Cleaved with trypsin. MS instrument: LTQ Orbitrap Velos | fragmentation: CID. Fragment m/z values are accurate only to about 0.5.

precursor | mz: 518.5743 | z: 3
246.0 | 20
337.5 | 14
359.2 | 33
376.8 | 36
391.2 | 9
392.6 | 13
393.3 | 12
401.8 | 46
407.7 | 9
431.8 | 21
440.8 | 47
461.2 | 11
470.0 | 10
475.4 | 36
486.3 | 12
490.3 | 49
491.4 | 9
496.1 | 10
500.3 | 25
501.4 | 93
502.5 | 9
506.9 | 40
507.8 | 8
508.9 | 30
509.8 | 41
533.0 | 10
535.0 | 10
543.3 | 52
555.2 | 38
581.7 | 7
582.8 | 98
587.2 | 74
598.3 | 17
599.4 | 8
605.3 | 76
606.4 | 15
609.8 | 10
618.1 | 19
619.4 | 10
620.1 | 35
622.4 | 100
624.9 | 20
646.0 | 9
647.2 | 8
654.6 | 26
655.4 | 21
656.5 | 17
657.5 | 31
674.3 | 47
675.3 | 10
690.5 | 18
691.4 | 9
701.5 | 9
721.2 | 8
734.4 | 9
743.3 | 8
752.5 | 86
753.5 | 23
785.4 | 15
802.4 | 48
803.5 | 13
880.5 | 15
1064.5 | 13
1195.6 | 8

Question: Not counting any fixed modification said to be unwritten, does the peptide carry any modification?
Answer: No, none.

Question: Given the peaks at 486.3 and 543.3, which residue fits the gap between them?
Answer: With a residue mass of 57.0, glycine (G) matches the gap of 57.0.

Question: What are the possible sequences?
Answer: LEENGMQFDMLAR
Conf.: very high

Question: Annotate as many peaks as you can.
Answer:
- 337.5: b6++
- 359.2: y3
- 376.8: y6++
- 401.8: b7++
- 431.8: y7-H2O++
- 440.8: y7++
- 475.4: b8++
- 486.3: b4
- 490.3: y4
- 491.4: y4 13C
- 533.0: b9++
- 535.0: y9++
- 543.3: b5
- 598.3: b10++
- 605.3: y5
- 606.4: y5 13C
- 646.0: b11-H2O++
- 674.3: b6
- 675.3: b6 13C
- 690.5: b12++
- 721.2: y12++
- 734.4: y6-H2O
- 752.5: y6
- 753.5: y6 13C
- 802.4: b7
- 803.5: b7 13C
- 880.5: y7
- 1064.5: b9
- 1195.6: b10